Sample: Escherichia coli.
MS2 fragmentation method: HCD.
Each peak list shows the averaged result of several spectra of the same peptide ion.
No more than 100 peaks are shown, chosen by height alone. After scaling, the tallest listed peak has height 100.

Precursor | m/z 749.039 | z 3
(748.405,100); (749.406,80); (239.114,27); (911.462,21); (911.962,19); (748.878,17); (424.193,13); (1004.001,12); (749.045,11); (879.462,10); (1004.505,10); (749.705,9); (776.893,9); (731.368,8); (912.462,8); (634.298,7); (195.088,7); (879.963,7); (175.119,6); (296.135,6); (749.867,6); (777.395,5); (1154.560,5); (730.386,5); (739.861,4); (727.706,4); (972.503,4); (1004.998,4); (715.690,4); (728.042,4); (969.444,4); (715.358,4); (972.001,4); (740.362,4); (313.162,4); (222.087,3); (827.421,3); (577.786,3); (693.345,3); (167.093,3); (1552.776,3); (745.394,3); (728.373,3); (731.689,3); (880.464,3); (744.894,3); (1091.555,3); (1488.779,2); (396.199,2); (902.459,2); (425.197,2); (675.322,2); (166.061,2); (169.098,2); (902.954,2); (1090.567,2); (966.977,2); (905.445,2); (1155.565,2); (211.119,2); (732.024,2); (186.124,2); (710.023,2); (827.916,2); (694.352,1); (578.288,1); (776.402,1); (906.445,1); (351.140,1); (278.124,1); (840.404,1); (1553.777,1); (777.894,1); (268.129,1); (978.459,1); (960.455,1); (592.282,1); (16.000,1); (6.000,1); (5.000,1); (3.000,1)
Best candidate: THGQPATPSTIGKEM[Oxidation]ANVAYR
Certainty: near certain, 99%
Next best: none
PTMs: oxidation on M15; Bonds covered: 10 of 20; Protein: Adenylosuccinate lyase (purB, P0AB89); Protein positions: 170-190; Species: Escherichia coli; Residues the ladder does not order: P5-A6, T7-T10, G12-K13, M15-Y20
What each peak is: 167.093 int HG-CO, 169.098 int PA, 175.119 y1+, 186.124 int GK, 195.088 int HG, 211.119 a2+, 239.114 b2+, 278.124 b3-H2O+, 296.135 b3+, 396.199 a4+, 424.193 b4+, 425.197 b4+ isotope, 577.786 y10++, 578.288 y10++ isotope, 592.282 b6+, 675.322 b7-H2O+, 715.358 y20+++, 715.690 y20+++ isotope, 727.706 p-CH4SO+++, 728.042 p-CH4SO+++ isotope, 728.373 p-CH4SO+++ 2nd isotope, 749.045 p+++, 776.402 y7-CH4SO+, 827.421 y15++, 827.916 y15++ isotope, 840.404 y7+, 879.462 y17-CH4SO++, 879.963 y17-CH4SO++ isotope, 880.464 y17-CH4SO++ 2nd isotope, 902.459 y17-H2O++, 902.954 y17-H2O++ isotope, 905.445 y8-CH4SO+, 906.445 y8-CH4SO+ isotope, 911.462 y17++, 911.962 y17++ isotope, 912.462 y17++ 2nd isotope, 960.455 b10-H2O+, 966.977 y18-NH3++, 969.444 y8+, 972.001 y19-CH4SO++, 972.503 y19-CH4SO++ isotope, 978.459 b10+, 1004.001 y19++, 1004.505 y19++ isotope, 1004.998 y19++ 2nd isotope, 1090.567 y10-CH4SO+, 1091.555 b11+, 1154.560 y10+, 1155.565 y10+ isotope, 1488.779 y14-CH4SO+